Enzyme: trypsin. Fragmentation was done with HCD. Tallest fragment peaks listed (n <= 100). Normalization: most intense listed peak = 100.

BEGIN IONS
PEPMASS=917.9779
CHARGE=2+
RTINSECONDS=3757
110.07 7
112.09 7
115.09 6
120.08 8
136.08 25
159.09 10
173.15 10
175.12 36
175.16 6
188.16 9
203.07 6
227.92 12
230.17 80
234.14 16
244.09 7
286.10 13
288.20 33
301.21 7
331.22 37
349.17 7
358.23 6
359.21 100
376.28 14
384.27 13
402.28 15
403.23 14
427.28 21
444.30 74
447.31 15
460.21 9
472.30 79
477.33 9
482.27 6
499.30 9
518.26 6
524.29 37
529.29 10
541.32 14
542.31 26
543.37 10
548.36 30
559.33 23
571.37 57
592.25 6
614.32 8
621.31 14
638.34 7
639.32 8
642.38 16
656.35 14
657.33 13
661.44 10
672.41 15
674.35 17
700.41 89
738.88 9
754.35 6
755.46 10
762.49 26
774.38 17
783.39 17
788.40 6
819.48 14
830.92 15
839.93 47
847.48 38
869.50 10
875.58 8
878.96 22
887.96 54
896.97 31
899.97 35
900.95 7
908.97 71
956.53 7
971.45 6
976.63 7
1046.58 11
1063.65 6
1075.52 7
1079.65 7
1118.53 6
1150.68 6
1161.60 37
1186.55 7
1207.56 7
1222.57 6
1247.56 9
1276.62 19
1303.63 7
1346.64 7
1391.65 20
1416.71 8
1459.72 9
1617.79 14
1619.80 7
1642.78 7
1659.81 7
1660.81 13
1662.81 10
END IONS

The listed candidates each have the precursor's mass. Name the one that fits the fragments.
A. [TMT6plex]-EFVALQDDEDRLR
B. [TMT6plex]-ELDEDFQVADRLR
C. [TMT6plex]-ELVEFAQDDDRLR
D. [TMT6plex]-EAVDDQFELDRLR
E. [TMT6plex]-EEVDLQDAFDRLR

C, [TMT6plex]-ELVEFAQDDDRLR. Looking at matched b and y ions, we get 11 for A, 12 for B, 17 for C, 12 for D and 12 for E.

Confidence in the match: 0.99
Ion assignments: {"y1": 175.12, "y2": 288.20, "y3": 444.30, "y4": 559.33, "y5": 674.35, "y12 2+": 738.88, "b1": 359.21, "b2": 472.30, "b3": 571.37, "b4": 700.41, "b5": 847.48, "b7": 1046.58, "b8": 1161.60, "b9": 1276.62, "b10": 1391.65, "b11 2+": 774.38, "b12 2+": 830.92, "y3-NH3": 427.28, "y4-H2O": 541.32, "y4-NH3": 542.31, "y5-H2O": 656.35, "y5-NH3": 657.33, "y8-NH3": 971.45, "y9-NH3": 1118.53, "y10-NH3": 1247.56, "y11-NH3": 1346.64, "y12-NH3": 1459.72, "a1": 331.22, "a3": 543.37, "a4": 672.41, "a5": 819.48, "parent-H2O 2+": 908.97, "int(QD)": 244.09, "imm R-NH3": 112.09, "imm F": 120.08, "whole tag": 230.17}